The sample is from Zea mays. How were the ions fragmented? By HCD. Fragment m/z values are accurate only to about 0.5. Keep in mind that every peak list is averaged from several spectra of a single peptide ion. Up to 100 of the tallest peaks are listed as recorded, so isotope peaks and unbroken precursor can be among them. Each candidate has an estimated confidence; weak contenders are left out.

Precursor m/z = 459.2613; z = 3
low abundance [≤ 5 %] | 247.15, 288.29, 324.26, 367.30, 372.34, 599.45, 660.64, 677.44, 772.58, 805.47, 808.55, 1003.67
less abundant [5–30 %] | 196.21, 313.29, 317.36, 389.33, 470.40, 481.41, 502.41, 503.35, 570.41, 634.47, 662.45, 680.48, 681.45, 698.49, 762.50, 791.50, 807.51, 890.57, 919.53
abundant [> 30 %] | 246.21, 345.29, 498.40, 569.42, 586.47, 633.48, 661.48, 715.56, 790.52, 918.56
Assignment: IRDLYEQIVAR (firm)
PTMs: none; Monoisotopic mass: 1374.7619 Da; Explained intensity: 73%; Bond coverage: 6 of 10
Annotated peaks:
y3 345.29
b5 661.48
b4 498.40
b6 790.52
y5 586.47
y6 715.56
b7 918.56
y2 246.21
a4 470.40
a6 762.50
b5+i 662.45
b6+i 791.50
a7 890.57
b7+i 919.53
y6-NH3 698.49
b4-NH3 481.41
b3-H2O 367.30
b6-H2O 772.58